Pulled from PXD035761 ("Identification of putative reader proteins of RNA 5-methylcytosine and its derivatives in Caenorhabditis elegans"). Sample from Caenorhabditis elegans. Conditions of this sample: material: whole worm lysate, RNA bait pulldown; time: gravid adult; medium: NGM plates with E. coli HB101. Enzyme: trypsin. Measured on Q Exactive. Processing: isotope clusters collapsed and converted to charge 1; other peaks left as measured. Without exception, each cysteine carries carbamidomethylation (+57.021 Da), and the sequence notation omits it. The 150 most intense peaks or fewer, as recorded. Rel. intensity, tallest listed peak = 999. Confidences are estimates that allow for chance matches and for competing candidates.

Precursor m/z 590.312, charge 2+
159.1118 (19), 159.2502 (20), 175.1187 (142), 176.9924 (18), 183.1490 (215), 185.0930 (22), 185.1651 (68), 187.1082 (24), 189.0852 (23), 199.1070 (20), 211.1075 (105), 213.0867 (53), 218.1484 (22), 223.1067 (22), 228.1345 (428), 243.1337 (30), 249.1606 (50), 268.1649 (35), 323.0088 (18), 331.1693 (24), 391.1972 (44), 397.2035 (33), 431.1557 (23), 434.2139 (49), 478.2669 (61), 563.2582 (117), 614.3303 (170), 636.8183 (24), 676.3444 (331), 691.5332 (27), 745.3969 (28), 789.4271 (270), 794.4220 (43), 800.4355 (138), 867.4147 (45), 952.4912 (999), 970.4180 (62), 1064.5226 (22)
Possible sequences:
1. VQYLLEQMR | 0.99
Mods: none | Elemental formula: C52H86N14O15S | Share of listed intensity explained: 65% | Bond coverage: 6 of 8 | Protein's organism: Caenorhabditis elegans | Observed mass: 1178.609 Da | Order not fixed by the main ion series: V1-Q2, Q7-M8
Assigned peaks: 175.1187: y1, 211.1075: b2-NH3, 228.1345: b2, 243.1337: internal LE, 391.1972: b3, 434.2139: y3, 563.2582: y4, 676.3444: y5, 789.4271: y6, 952.4912: y7